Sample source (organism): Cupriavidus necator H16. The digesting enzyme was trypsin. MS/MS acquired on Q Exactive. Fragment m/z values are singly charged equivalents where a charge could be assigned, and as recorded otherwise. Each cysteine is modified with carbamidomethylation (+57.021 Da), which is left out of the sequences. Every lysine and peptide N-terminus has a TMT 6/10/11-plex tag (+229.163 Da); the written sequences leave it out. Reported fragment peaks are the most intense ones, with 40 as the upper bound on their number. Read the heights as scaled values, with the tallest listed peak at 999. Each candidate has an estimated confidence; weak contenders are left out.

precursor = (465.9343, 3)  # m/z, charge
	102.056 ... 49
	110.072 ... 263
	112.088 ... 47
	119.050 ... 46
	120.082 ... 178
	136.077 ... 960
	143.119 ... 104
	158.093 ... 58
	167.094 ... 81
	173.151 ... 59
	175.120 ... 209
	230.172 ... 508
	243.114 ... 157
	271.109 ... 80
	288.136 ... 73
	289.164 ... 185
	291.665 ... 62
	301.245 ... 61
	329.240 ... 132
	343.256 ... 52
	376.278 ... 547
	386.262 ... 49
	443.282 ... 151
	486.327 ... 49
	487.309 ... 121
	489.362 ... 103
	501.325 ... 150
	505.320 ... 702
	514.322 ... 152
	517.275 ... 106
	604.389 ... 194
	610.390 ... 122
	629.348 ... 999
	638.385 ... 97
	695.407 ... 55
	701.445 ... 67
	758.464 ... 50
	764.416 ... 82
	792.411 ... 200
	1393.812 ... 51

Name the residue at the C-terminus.
Lysine, K.

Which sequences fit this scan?
VNADYVEK, probability 99%

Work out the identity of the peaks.
Imm-E at 102.056 | Imm-Y at 136.077 | whole tag at 230.172 | a1 at 301.245 | b1 at 329.240 | y1 at 376.278 | b2 at 443.282 | a3 at 486.327 | y2-H2O at 487.309 | y2 at 505.320 | b3 at 514.322 | y3 at 604.389 | b4 at 629.348 | a5 at 764.416 | b5 at 792.411